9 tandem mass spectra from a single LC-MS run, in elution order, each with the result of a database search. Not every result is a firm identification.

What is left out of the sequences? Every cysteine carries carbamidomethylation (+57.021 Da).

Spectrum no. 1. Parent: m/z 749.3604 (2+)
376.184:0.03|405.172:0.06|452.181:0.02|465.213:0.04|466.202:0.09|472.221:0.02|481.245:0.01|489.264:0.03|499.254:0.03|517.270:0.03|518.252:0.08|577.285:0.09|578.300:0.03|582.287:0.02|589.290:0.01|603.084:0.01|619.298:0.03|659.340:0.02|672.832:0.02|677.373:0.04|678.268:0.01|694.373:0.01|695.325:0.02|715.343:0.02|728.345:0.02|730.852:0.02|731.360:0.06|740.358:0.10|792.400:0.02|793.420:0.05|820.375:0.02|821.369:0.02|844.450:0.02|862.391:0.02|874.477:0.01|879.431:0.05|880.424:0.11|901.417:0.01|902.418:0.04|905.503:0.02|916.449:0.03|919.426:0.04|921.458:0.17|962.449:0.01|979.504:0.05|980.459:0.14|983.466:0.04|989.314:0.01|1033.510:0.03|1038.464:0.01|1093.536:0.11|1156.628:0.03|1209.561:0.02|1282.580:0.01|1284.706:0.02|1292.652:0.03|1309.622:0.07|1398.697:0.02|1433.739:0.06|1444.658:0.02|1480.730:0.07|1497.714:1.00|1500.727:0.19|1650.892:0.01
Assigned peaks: [(465.213, "y4"), (578.300, "y5 +I"), (677.373, "y6 +V"), (792.400, "y7 +D"), (879.431, "y8 +S"), (980.459, "y9 +T"), (1093.536, "y10 +I"), (1309.622, "y12 +SQ[Deamidated]"), (405.172, "b4"), (518.252, "b5 +I"), (619.298, "b6 +T"), (821.369, "b8 +SD"), (1033.510, "b10 +VI"), (862.391, "y8-NH3"), (962.449, "y9-H2O"), (902.418, "b9-H2O"), (740.358, "precursor-H2O++"), (1497.714, "precursor")]
Putative peptide: TSSQ[Deamidated]ITSDVIGNM[Oxidation]K (highly likely)
Elemental formula: C60H104N16O26S | Calculated monoisotopic mass: 1496.7028 Da | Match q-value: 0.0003

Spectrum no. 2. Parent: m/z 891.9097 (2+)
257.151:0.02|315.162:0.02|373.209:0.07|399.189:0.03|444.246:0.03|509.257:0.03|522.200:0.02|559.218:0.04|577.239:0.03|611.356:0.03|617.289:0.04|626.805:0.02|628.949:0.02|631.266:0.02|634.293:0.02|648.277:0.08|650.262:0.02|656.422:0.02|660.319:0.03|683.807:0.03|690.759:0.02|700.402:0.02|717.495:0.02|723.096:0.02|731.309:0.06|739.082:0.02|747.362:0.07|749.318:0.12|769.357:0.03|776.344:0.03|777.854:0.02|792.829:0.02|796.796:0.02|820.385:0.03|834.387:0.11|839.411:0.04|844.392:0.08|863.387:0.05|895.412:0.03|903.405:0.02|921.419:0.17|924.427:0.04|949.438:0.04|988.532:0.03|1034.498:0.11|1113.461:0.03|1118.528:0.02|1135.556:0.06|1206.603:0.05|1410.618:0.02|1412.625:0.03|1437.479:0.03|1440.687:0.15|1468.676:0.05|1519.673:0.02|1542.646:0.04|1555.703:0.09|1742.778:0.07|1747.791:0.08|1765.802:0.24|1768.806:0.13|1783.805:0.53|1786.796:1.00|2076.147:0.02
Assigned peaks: [(373.209, "y3 +PQ[Deamidated]K"), (444.246, "y4 +A"), (660.319, "y6 +DT"), (747.362, "y7 +S"), (834.387, "y8 +S"), (921.419, "y9 +S"), (1034.498, "y10 +L"), (1135.556, "y11 +T"), (1206.603, "y12 +A"), (683.807, "y13++ +C"), (777.854, "y15++ +ST"), (577.239, "b5"), (648.277, "b6 +A"), (749.318, "b7 +T"), (949.438, "b9 +LS"), (1410.618, "b14"), (903.405, "y9-H2O"), (1118.528, "y11-NH3"), (399.189, "b4-H2O"), (559.218, "b5-H2O"), (731.309, "b7-H2O"), (844.392, "b8-H2O")]
Putative peptide: DISTCATLSSSDTAPQ[Deamidated]K (almost certain)
Elemental formula: C71H119N19O32S | Calculated monoisotopic mass: 1781.7989 Da | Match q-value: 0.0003

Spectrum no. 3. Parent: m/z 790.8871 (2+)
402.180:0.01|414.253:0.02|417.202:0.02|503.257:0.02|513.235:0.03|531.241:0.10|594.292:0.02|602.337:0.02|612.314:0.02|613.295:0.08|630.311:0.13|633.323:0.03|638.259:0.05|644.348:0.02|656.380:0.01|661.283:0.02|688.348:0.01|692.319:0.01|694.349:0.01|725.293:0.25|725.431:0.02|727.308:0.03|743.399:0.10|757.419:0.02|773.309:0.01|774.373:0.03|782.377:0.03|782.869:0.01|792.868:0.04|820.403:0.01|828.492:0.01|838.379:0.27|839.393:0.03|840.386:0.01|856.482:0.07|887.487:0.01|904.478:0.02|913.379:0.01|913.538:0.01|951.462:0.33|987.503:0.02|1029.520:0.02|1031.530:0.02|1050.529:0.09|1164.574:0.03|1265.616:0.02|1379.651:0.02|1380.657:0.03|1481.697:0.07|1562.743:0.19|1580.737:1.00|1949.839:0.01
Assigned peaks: [(638.259, "y5"), (725.293, "y6 +S"), (838.379, "y7 +L"), (951.462, "y8 +I"), (1050.529, "y9 +V"), (1164.574, "y10 +N"), (1265.616, "y11 +T"), (633.323, "y11++"), (1380.657, "y12 +D"), (1481.697, "y13 +T"), (417.202, "b4"), (531.241, "b5 +N"), (630.311, "b6 +V"), (743.399, "b7 +I"), (856.482, "b8 +L"), (774.373, "y7-CH4SO"), (513.235, "b5-H2O"), (613.295, "b6-NH3"), (828.492, "a8"), (782.377, "precursor-NH3++")]
Putative peptide: VTDTNVILSM[Oxidation]DNSR (almost certain)
Elemental formula: C63H109N19O26S | Calculated monoisotopic mass: 1579.7512 Da | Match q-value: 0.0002 | Source protein: Keratin, type II cytoskeletal 2 epidermal (KRT2, P35908) | Peptide ends: one end was not made by the enzyme

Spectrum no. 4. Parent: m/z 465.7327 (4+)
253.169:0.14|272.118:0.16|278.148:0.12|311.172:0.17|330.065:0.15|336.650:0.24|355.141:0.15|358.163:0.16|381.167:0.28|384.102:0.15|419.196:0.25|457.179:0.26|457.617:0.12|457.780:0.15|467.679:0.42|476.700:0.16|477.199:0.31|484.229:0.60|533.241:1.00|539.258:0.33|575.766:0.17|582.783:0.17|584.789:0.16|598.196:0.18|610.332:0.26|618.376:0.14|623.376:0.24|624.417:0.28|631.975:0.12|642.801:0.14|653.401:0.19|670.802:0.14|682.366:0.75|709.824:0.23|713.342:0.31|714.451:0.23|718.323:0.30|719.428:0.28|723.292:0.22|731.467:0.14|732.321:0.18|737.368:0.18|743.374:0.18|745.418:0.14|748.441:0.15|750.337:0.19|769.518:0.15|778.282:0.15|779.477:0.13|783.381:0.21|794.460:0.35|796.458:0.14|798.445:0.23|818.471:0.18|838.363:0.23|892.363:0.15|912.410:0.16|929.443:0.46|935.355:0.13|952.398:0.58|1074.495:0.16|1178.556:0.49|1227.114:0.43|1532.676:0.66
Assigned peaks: [(484.229, "y4"), (750.337, "y6 +EH"), (952.398, "y8 +DS"), (476.700, "y8++"), (533.241, "y9++ +I"), (1178.556, "y10 +I"), (718.323, "y12++ +PC"), (1532.676, "y13 +P"), (682.366, "b6"), (732.321, "y6-H2O"), (935.355, "y8-NH3"), (709.824, "y12-NH3++")]
Putative peptide: LITPPCIIDSEHHGDR (highly likely)
Elemental formula: C79H126N24O26S | Calculated monoisotopic mass: 1858.8996 Da | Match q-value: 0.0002 | Peptide ends: one end was not made by the enzyme

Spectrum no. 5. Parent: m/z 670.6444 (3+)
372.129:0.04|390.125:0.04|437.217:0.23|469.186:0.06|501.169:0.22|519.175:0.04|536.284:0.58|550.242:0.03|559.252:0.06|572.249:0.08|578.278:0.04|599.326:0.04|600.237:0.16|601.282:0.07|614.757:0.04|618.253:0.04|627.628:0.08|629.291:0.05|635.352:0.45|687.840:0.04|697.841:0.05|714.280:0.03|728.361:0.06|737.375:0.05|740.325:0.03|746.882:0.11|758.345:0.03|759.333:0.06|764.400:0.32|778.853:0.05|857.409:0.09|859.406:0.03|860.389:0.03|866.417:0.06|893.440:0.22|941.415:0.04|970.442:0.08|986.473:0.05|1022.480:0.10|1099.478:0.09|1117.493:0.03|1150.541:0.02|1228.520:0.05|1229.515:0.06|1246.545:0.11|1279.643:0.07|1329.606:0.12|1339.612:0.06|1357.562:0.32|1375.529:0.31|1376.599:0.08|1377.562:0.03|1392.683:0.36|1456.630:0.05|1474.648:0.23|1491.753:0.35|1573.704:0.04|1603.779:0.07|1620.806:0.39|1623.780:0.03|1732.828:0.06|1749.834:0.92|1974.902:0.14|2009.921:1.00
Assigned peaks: [(437.217, "y3 +FDR"), (536.284, "y4 +V"), (635.352, "y5 +V"), (764.400, "y6 +E"), (893.440, "y7 +E"), (1022.480, "y8 +Q[Deamidated]"), (1150.541, "y9 +Q"), (1392.683, "y11 +NK"), (1491.753, "y12 +V"), (1620.806, "y13 +E"), (1749.834, "y14 +E"), (627.628, "y15+++ +M"), (519.175, "b4"), (618.253, "b5 +V"), (860.389, "b7 +NK"), (1117.493, "b9 +QQ[Deamidated]"), (559.252, "b9++"), (1246.545, "b10 +E"), (1474.648, "b12 +EV"), (1573.704, "b13 +V"), (687.840, "y11-H2O++"), (737.375, "y12-H2O++"), (1603.779, "y13-NH3"), (1732.828, "y14-NH3"), (866.417, "y14-H2O++"), (372.129, "b3-H2O"), (501.169, "b4-H2O"), (600.237, "b5-H2O"), (714.280, "b6-H2O"), (970.442, "b8-H2O"), (1099.478, "b9-H2O"), (550.242, "b9-H2O++"), (1228.520, "b10-H2O"), (1229.515, "b10-NH3"), (614.757, "b10-H2O++"), (1357.562, "b11-H2O"), (1456.630, "b12-H2O"), (778.853, "b13-NH3++"), (2009.921, "precursor")]
Putative peptide: EMEEVNKQQ[Deamidated]EEVVFDR (almost certain)
Elemental formula: C84H132N22O33S | Calculated monoisotopic mass: 2008.9048 Da | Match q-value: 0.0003

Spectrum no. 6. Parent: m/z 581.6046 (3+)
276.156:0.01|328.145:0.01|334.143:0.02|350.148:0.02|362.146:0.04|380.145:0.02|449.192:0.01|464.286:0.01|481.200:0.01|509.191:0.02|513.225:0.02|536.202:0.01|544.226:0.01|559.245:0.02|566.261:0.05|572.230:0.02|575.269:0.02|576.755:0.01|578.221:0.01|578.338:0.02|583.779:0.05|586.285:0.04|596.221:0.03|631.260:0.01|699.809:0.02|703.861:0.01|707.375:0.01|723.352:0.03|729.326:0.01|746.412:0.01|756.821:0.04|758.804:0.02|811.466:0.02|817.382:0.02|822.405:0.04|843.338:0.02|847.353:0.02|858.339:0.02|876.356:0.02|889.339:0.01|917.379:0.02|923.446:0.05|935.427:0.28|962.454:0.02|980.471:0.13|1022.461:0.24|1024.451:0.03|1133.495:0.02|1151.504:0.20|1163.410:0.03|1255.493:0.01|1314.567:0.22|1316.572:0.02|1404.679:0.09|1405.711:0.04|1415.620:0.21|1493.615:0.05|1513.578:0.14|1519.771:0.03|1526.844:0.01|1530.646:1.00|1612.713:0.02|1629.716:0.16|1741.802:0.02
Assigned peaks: [(276.156, "y2 +EK"), (586.285, "y4 +YF"), (723.352, "y5 +H"), (935.427, "y7 +PD"), (1022.461, "y8 +S"), (1151.504, "y9 +E"), (1314.567, "y10 +Y"), (1415.620, "y11 +T"), (1530.646, "y12 +D"), (1629.716, "y13 +V"), (1133.495, "y9-H2O"), (756.821, "y12-H2O++"), (350.148, "PDH internal"), (380.145, "DTY internal"), (509.191, "DTYE internal")]
Putative peptide: LVDTYESPDHYFEK (almost certain)
Elemental formula: C80H111N17O27 | Calculated monoisotopic mass: 1741.7835 Da | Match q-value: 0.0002 | Peptide ends: one end was not made by the enzyme

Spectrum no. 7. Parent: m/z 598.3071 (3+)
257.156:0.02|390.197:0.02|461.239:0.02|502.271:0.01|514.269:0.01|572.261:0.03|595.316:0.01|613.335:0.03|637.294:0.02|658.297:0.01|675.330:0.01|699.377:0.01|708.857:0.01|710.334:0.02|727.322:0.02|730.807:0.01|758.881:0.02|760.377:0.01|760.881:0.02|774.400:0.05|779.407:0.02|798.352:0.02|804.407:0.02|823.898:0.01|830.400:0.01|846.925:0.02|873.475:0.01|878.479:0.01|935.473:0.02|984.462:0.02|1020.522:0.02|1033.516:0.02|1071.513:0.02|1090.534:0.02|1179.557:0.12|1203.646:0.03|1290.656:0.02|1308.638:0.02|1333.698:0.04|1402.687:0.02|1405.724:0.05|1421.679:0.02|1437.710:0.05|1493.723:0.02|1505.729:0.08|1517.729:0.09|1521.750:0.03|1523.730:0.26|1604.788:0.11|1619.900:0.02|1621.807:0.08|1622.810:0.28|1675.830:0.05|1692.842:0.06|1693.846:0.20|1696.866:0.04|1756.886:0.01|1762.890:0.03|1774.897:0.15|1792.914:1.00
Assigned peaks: none made
Putative peptide: unknown

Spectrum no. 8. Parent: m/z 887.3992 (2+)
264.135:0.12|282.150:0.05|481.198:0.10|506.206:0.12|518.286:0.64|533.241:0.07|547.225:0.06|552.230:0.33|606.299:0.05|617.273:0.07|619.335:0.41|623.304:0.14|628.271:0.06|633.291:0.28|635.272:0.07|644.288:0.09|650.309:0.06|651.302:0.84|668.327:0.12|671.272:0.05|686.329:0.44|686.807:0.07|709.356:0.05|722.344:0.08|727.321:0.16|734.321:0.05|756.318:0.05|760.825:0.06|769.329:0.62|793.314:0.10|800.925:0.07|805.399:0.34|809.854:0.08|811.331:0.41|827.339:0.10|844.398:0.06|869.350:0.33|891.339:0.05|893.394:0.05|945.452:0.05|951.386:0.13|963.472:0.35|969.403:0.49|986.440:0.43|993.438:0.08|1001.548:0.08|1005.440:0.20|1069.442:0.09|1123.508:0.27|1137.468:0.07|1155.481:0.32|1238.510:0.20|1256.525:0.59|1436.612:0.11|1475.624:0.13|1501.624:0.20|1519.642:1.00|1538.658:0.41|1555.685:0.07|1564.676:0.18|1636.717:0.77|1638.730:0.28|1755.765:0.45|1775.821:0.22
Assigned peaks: [(518.286, "y5"), (619.335, "y6 +T"), (805.399, "y8 +GE"), (963.472, "y10 +GT"), (1123.508, "y11 +C"), (481.198, "b4"), (552.230, "b5 +A"), (651.302, "b6 +V"), (811.331, "b7 +C"), (969.403, "b9 +GT"), (1155.481, "b11 +GE"), (1256.525, "b12 +T"), (1555.685, "b15 +PTT"), (945.452, "y10-H2O"), (633.291, "b6-H2O"), (793.314, "b7-H2O"), (951.386, "b9-H2O"), (1137.468, "b11-H2O"), (1238.510, "b12-H2O"), (1436.612, "b14-H2O"), (1636.717, "b16-H2O")]
Putative peptide: TYTDAVCGTGETPTTVT (almost certain)
Elemental formula: C73H116N18O31S | Calculated monoisotopic mass: 1772.7775 Da | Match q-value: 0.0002 | Source protein: Uncharacterized protein (AM587_10004340, A0A0W8CW84) | Peptide ends: one end was not made by the enzyme

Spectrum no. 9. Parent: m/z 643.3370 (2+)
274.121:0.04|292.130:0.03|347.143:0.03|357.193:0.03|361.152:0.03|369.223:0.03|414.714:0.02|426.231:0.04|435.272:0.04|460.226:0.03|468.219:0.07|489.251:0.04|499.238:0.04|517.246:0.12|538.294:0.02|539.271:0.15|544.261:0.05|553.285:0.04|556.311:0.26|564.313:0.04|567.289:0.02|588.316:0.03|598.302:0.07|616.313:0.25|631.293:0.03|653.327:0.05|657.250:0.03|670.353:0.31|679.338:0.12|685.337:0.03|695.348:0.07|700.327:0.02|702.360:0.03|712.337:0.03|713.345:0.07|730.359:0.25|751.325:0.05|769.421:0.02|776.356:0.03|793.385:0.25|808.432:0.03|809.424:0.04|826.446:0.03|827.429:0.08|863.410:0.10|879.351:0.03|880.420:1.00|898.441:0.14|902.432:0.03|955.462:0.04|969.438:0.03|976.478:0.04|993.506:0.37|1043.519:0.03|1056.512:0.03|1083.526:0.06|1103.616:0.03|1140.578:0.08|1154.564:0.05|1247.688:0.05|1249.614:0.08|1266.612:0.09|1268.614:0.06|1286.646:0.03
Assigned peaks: [(556.311, "y6"), (670.353, "y7 +N"), (769.421, "y8 +V"), (826.446, "y9 +G"), (347.143, "b3 +VSC"), (460.226, "b4 +L"), (517.246, "b5 +G"), (616.313, "b6 +V"), (730.359, "b7 +N"), (898.441, "b9 +PA"), (955.462, "b10 +G"), (1083.526, "b11 +Q"), (1154.564, "b12 +A"), (653.327, "y7-NH3"), (809.424, "y9-NH3"), (499.238, "b5-H2O"), (598.302, "b6-H2O"), (712.337, "b7-H2O"), (489.251, "a5"), (588.316, "a6"), (702.360, "a7"), (274.121, "CL internal"), (361.152, "SCL internal")]
Putative peptide: VSCLGVNPAGQAL (almost certain)
Elemental formula: C54H92N16O18S | Calculated monoisotopic mass: 1284.6496 Da | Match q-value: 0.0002 | Peptide ends: one end was not made by the enzyme

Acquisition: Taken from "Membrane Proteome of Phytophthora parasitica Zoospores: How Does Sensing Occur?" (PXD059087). The analysed material came from Phytophthora nicotianae. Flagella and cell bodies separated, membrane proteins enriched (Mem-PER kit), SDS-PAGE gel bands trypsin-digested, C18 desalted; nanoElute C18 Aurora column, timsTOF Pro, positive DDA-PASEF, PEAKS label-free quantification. Experimental condition: material: zoospore flagella membrane fraction; time: zoospore stage; medium: V8 liquid medium, then 2% water agar for 7 days, zoospores released in water; extract: membrane-enriched (Mem-PER), SDS-PAGE gel band in-gel tryptic digest. Proteins were proteolysed with trypsin. Instrument | timsTOF Pro.